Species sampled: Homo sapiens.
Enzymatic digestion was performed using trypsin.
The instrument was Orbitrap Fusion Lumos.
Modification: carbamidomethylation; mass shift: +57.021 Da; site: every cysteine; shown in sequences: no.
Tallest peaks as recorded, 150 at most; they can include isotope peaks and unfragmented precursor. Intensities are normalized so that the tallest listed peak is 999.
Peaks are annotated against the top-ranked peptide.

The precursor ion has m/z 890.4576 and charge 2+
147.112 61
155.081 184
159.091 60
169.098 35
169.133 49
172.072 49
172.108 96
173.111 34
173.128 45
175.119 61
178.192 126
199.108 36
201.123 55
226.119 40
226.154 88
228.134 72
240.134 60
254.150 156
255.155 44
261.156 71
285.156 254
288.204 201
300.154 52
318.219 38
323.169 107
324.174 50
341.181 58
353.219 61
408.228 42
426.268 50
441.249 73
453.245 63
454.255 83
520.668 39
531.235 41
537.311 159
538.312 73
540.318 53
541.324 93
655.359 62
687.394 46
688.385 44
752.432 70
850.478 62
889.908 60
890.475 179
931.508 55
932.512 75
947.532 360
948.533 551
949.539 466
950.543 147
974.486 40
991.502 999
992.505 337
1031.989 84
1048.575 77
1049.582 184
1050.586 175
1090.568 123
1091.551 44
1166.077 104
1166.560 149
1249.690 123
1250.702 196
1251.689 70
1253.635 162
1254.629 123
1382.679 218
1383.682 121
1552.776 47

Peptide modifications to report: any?
No modifications to list.

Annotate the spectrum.
y1 at 175.119, y2 at 288.204, y8 at 991.502, y9 at 1090.568, y10 at 1253.635, y11 at 1382.679, y13 at 1552.776, b2 at 228.134, b3 at 285.156, internal-GIE at 300.154, y8 13C at 992.505, y10 13C at 1254.629, y11 13C at 1383.682

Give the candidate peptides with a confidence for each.
INGIEYVPFMNVDLR
How sure: 0.99